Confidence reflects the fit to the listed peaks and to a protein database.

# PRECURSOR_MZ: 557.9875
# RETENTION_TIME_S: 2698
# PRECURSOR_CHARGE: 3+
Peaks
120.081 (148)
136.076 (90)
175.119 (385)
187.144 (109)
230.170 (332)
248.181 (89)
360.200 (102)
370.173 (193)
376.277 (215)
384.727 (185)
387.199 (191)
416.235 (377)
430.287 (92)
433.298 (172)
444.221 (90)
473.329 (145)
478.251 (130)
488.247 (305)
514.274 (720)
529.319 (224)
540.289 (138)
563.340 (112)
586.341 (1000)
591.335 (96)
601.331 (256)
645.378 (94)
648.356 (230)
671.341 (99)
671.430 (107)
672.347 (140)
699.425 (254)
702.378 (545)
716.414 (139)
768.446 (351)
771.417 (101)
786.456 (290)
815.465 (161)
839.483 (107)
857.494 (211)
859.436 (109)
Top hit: [TMT6plex]-ADIGISALTITPDR (99%)
Modified residues: a TMT 6/10/11-plex tag on the N-terminus | Calculated mass: 1670.9406 Da | Precursor error: +0.0 ppm | Share of listed intensity explained: 60% | Cleavages seen: 11 of 13 | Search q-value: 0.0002 | Protein match: Glutamate receptor ionotropic, delta-2 (Grid2, Q63226) | Taxon: Rattus norvegicus
Interpreted peaks:
586.34 b4
702.38 y6
175.12 y1
416.24 b2
768.45 b6-18
230.17 whole tag
488.25 y4
786.46 b6
601.33 y5
699.43 b5
529.32 b3
857.49 b7
370.17 y3-17
387.20 y3
815.47 y7
839.48 b7-18
671.43 a5

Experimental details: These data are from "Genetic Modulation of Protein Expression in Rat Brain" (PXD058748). The biological material was derived from Rattus norvegicus. Experimental condition: material: whole brain. Peptides were produced with trypsin as the protease. Mass spectrometer Orbitrap Fusion, fragmentation HCD.